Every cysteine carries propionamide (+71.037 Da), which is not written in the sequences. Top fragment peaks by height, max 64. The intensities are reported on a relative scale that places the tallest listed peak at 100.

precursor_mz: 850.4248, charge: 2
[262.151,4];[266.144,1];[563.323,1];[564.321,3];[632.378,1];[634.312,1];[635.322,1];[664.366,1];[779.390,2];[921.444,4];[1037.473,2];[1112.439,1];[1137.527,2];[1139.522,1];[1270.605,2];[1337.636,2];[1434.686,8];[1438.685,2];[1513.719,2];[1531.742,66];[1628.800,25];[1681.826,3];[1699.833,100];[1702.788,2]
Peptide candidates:
1) APPPSLTDCIGTVDSR	0.99
Modifications: only the fixed ones
Molecular formula: C71H118N20O26S
Matched intensity: 92%
Backbone bonds with an ion: 9 of 15
Source protein: Charged multivesicular body protein 5 (CHMP5, Q9NZZ3)
Neutral mass: 1698.835 Da
Stretches of unproven order: S5-L6, C9-I10, G11-D14, S15-R16
Ions assigned: precursor = 1699.83, y14 = 1531.74, y15 = 1628.80, y13 = 1434.69, y8 = 921.44, y2 = 262.15, b14 = 1438.69, y10 = 1137.53, b8 = 779.39, y12 = 1337.64, y14-H2O = 1513.72, y6 = 634.31, b7 = 664.37, b6 = 563.32

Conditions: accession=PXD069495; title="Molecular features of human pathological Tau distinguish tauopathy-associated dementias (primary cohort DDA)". Material from Homo sapiens was analysed. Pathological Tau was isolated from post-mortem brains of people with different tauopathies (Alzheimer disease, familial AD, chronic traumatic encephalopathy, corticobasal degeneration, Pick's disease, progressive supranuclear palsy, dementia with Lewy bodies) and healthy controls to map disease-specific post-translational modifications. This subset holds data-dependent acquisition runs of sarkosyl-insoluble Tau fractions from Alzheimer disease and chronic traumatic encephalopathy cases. Sample details: material: cerebral cortex; clinical group: Alzheimer disease; extract: sarkosyl-insoluble fraction. Digest: trypsin. Run on timsTOF Pro.